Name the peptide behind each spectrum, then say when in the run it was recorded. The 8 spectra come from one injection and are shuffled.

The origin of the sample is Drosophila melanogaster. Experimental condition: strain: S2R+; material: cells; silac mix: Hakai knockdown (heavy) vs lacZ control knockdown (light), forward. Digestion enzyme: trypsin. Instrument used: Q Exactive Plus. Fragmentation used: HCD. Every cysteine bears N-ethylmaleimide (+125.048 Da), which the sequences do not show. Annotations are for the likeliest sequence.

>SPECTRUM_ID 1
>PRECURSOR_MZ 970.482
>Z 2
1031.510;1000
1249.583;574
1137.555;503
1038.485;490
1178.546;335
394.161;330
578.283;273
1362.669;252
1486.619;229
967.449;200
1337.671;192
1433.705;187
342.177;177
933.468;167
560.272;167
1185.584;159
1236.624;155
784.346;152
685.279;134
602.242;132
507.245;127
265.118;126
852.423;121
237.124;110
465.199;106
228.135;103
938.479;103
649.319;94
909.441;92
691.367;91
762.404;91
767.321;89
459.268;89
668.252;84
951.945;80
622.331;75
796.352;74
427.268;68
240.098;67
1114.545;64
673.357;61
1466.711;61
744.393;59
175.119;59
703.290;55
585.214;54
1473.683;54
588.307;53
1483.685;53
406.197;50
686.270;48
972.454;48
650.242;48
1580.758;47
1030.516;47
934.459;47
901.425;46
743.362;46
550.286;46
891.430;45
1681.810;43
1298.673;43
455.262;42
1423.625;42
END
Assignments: 588.307 -> y6; 934.459 -> y10; 1031.510 -> y11; 1178.546 -> y12; 1249.583 -> y13; 1362.669 -> y14; 1433.705 -> y15; 265.118 -> b2; 394.161 -> b3; 507.245 -> b4; 578.283 -> b5; 691.367 -> b6; 762.404 -> b7; 909.441 -> b8; 743.362 -> y8-NH3; 1114.545 -> y12-CH4SO; 1185.584 -> y13-CH4SO; 1298.673 -> y14-CH4SO; 560.272 -> b5-H2O; 673.357 -> b6-H2O; 744.393 -> b7-H2O; 891.430 -> b8-H2O; 237.124 -> a2; 550.286 -> a5; 938.479 -> parent-CH4SO++; 406.197 -> int YEI
Putative peptide: TYEIAIAM[Oxidation]PSSTASSSATK[Label:13C(6)15N(2)]
Confidence in the match: 0.90
Alternatives: none
Eluted at 74.3 min

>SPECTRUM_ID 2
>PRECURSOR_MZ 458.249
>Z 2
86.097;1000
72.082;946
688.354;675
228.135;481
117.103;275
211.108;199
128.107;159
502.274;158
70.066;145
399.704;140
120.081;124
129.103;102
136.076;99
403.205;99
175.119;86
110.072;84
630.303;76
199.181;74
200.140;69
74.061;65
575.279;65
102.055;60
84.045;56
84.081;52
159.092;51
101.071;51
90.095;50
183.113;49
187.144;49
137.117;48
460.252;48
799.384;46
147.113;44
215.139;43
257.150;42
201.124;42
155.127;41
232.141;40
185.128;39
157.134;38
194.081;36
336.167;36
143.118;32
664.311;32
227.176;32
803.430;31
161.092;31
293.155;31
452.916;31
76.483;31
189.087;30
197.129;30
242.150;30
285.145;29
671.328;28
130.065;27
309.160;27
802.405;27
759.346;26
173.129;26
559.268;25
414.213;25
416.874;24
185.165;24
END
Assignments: 175.119 -> y1; 232.141 -> y2; 460.252 -> y4; 575.279 -> y5; 802.405 -> y7; 228.135 -> b2; 211.108 -> b2-NH3; 200.140 -> a2; 86.097 -> Imm-L/I
Putative peptide: LNIDLN[Deamidated]GR
Confidence in the match: 0.95
Alternatives: none
Eluted at 69.5 min

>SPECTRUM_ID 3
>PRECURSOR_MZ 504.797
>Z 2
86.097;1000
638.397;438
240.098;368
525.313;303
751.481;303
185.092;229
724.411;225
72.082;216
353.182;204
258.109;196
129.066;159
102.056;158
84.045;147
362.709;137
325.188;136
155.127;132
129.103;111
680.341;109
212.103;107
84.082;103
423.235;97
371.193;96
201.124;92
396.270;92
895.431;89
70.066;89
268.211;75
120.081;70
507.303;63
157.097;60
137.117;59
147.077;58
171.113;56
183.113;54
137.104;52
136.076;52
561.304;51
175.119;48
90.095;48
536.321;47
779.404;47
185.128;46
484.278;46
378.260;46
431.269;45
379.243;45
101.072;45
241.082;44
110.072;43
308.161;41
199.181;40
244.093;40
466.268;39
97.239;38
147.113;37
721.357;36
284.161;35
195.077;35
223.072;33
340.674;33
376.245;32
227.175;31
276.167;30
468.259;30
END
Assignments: 155.127 -> y1; 268.211 -> y2; 396.270 -> y3; 525.313 -> y4; 638.397 -> y5; 751.481 -> y6; 376.245 -> y6++; 258.109 -> b2; 371.193 -> b3; 484.278 -> b4; 137.117 -> y1-H2O; 378.260 -> y3-H2O; 379.243 -> y3-NH3; 507.303 -> y4-H2O; 431.269 -> y7-H2O++; 240.098 -> b2-H2O; 241.082 -> b2-NH3; 353.182 -> b3-H2O; 466.268 -> b4-H2O; 102.056 -> a1; 199.181 -> int IL-CO; 227.175 -> int IL; 84.045 -> Imm-E-H2O; 86.097 -> Imm-L/I; 101.072 -> Imm-Q
Putative peptide: EQILEQIK[Label:13C(6)15N(2)]
Confidence in the match: 0.99
Alternatives: none
Eluted at 61.8 min

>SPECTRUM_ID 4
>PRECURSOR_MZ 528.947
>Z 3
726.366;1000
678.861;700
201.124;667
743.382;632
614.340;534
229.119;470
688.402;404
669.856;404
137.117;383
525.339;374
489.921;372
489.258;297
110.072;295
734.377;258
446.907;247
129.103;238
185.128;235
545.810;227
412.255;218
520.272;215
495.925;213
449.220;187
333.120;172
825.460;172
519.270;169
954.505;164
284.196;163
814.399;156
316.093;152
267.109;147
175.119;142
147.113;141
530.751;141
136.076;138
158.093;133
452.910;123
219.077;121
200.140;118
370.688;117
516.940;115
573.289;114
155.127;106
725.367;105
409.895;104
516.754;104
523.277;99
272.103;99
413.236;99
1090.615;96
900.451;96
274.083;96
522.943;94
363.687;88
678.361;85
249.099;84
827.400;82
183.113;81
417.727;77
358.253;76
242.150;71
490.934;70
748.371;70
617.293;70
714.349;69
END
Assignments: 185.128 -> y1; 412.255 -> y3; 525.339 -> y4; 688.402 -> y5; 825.460 -> y6; 413.236 -> y6++; 954.505 -> y7; 1090.615 -> y8; 545.810 -> y8++; 614.340 -> y9++; 409.895 -> y9+++; 678.861 -> y10++; 452.910 -> y10+++; 743.382 -> y11++; 495.925 -> y11+++; 229.119 -> b2; 449.220 -> b7++; 530.751 -> b8++; 669.856 -> y10-H2O++; 734.377 -> y11-H2O++; 201.124 -> a2; 522.943 -> parent-H2O+++; 523.277 -> parent-NH3+++; 249.099 -> int EH-H2O; 267.109 -> int EH; 110.072 -> Imm-H; 136.076 -> Imm-Y
Putative peptide: VEEHK[Label:13C(6)15N(2)]EHYLNLR[Label:13C(6)15N(4)]
Confidence in the match: 0.99
Alternatives: none
Eluted at 29.9 min

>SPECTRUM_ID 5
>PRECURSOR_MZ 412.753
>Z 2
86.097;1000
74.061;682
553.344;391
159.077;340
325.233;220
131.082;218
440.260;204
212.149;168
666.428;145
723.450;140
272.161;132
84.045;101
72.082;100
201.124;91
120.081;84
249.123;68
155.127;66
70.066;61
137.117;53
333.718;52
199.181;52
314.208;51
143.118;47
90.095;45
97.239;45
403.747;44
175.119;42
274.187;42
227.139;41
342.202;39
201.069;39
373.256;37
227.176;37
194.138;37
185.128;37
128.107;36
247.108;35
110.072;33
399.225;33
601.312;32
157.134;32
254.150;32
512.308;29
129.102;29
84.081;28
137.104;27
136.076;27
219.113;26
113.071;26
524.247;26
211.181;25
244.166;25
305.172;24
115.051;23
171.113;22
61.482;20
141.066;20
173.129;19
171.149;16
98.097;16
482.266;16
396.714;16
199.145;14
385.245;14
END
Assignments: 155.127 -> y1; 212.149 -> y2; 325.233 -> y3; 440.260 -> y4; 553.344 -> y5; 666.428 -> y6; 333.718 -> y6++; 723.450 -> y7; 159.077 -> b2; 272.161 -> b3; 385.245 -> b4; 137.117 -> y1-H2O; 194.138 -> y2-H2O; 141.066 -> b2-H2O; 254.150 -> b3-H2O; 482.266 -> b5-H2O; 74.061 -> a1; 131.082 -> a2; 244.166 -> a3; 403.747 -> parent-H2O++; 143.118 -> int GL-CO; 171.113 -> int GL; 199.181 -> int LL-CO; 227.176 -> int LL; 342.202 -> int LLD; 399.225 -> int GLLD; 86.097 -> Imm-L/I
Putative peptide: TGLLDLGK[Label:13C(6)15N(2)]
Confidence in the match: 0.99
Alternatives: none
Eluted at 77.8 min

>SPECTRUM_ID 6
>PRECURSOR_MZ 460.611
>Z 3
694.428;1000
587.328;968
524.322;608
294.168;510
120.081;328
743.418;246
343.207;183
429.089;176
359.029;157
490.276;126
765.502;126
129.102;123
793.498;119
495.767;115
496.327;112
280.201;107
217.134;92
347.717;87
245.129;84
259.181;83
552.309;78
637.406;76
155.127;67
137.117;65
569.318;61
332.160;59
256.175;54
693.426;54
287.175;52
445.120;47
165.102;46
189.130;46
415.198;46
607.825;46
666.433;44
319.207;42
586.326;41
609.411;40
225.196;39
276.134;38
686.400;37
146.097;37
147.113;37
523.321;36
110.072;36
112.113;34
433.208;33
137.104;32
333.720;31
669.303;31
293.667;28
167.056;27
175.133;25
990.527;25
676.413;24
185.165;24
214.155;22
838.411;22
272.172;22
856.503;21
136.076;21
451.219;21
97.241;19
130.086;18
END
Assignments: 155.127 -> y1; 256.175 -> y2; 343.207 -> y3; 490.276 -> y4; 587.328 -> y5; 294.168 -> y5++; 686.400 -> y6; 743.418 -> y7; 856.503 -> y8; 280.201 -> b2; 189.130 -> b3++; 524.322 -> b4; 637.406 -> b5; 319.207 -> b5++; 694.428 -> b6; 347.717 -> b6++; 793.498 -> b7; 137.117 -> y1-H2O; 569.318 -> y5-H2O; 676.413 -> b6-H2O; 496.327 -> a4; 609.411 -> a5; 666.433 -> a6; 765.502 -> a7; 217.134 -> int PF-CO; 245.129 -> int PF; 332.160 -> int PFS; 433.208 -> int PFST; 120.081 -> Imm-F
Putative peptide: R[Label:13C(6)15N(4)]LPFLGVPFSTK[Label:13C(6)15N(2)]
Confidence in the match: 0.99
Alternatives: none
Eluted at 114.6 min

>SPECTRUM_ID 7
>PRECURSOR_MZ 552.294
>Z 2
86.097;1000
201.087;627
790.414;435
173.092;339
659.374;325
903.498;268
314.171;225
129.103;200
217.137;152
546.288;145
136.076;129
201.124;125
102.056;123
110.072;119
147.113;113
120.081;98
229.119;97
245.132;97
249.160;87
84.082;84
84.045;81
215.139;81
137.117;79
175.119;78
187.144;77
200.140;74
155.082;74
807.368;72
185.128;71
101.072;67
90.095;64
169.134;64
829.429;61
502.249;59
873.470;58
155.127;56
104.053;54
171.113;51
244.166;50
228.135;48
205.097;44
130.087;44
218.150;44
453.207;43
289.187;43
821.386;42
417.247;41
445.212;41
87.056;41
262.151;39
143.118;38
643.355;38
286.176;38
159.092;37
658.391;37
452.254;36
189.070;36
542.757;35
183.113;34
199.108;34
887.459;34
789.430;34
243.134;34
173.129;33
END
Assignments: 147.113 -> y1; 218.150 -> y2; 289.187 -> y3; 417.247 -> y4; 546.288 -> y5; 659.374 -> y6; 790.414 -> y7; 903.498 -> y8; 452.254 -> y8++; 201.087 -> b2; 314.171 -> b3; 445.212 -> b4; 129.103 -> y1-H2O; 130.087 -> y1-NH3; 200.140 -> y2-H2O; 201.124 -> y2-NH3; 173.092 -> a2; 286.176 -> a3; 215.139 -> int EI-CO; 217.137 -> int IM-CO; 243.134 -> int EI; 245.132 -> int IM; 84.045 -> Imm-E-H2O; 84.082 -> Imm-K-NH3; 86.097 -> Imm-L/I; 101.072 -> Imm-Q; 102.056 -> Imm-E; 104.053 -> Imm-M
Putative peptide: AEIMLQ[Deamidated]QAAK
Confidence in the match: 0.95
Alternatives: none
Eluted at 58.0 min

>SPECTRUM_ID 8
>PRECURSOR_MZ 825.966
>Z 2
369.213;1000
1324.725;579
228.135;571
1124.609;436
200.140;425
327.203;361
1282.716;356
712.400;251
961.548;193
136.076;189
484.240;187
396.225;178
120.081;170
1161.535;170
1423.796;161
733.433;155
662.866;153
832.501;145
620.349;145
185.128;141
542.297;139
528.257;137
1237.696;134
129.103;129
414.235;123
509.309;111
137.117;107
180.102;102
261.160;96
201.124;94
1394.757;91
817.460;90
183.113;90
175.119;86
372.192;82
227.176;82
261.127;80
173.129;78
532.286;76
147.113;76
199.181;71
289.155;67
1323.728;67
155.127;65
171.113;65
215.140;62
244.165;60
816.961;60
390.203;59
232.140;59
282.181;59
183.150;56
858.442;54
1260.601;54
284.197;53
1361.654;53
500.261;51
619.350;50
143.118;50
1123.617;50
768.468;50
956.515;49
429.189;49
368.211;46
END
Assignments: 185.128 -> y1; 369.213 -> y3; 484.240 -> y4; 620.349 -> y5; 733.433 -> y6; 832.501 -> y7; 961.548 -> y8; 1124.609 -> y9; 1237.696 -> y10; 619.350 -> y10++; 1324.725 -> y11; 662.866 -> y11++; 1423.796 -> y12; 712.400 -> y12++; 228.135 -> b2; 327.203 -> b3; 414.235 -> b4; 1282.716 -> b11; 396.225 -> b4-H2O; 509.309 -> b5-H2O; 200.140 -> a2; 816.961 -> parent-H2O++; 173.129 -> int SI-CO; 183.113 -> int SI-H2O; 201.124 -> int SI; 136.076 -> Imm-Y; 817.460 -> parent-H2O++ 13C
Putative peptide: NLVSIYEVLK[Label:13C(6)15N(2)]DPSR[Label:13C(6)15N(4)]
Confidence in the match: 0.99
Alternatives: none
Eluted at 115.6 min